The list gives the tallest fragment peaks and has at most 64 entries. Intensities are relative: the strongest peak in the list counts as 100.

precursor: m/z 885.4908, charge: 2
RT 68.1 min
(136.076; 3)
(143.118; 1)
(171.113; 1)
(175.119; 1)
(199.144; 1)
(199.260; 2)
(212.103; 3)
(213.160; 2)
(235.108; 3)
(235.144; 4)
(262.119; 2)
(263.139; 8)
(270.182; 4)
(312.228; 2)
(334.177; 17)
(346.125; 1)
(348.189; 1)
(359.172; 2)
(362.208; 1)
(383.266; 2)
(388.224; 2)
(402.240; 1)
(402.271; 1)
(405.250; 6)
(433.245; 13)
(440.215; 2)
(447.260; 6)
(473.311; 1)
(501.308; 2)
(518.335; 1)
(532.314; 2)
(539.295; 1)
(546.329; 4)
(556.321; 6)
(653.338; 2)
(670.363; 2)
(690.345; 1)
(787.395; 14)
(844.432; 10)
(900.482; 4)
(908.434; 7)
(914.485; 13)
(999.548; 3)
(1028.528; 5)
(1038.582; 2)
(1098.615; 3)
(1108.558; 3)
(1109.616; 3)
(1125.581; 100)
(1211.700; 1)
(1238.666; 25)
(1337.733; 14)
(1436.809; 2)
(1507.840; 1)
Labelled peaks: 175.119: y1+ +R, 556.321: y5+, 670.363: y6+ +N, 914.485: y8+ +PF, 1028.528: y9+ +N, 1125.581: y10+ +P, 1238.666: y11+ +L, 1337.733: y12+ +V, 1436.809: y13+ +V, 1507.840: y14+ +A, 263.139: b2+ +VY, 334.177: b3+ +A, 433.245: b4+ +V, 532.314: b5+ +V, 539.295: y5-NH3+, 653.338: y6-NH3+, 1108.558: y10-NH3+, 235.144: a2+, 405.250: a4+, 143.118: int(AV-CO), 171.113: int(AV), 199.144: int(VV), 212.103: int(PN), 213.160: int(VL), 235.108: int(YA), 262.119: int(FN), 270.182: int(AVV), 312.228: int(VVL), 359.172: int(NPF), 383.266: int(AVVL), 136.076: immonium Y
Best match: VYAVVLPNPFNPANVR
Est. probability: 99%
Elemental formula: C83H128N22O21 | Calculated monoisotopic mass: 1768.9624 Da | Precursor error: +2.6 ppm | Bond coverage: 10 of 15 | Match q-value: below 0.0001 | From protein: FG-GAP repeat protein (FUT82_11210, A0A0B7GQC8) | Observed mass: 1768.967 Da

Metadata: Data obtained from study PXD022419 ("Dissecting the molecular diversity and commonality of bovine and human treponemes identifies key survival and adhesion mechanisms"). Recorded for this sample: organism: Treponema phagedenis; material: cell pellet. Proteins were digested with trypsin. For these measurements the instrument was Q Exactive.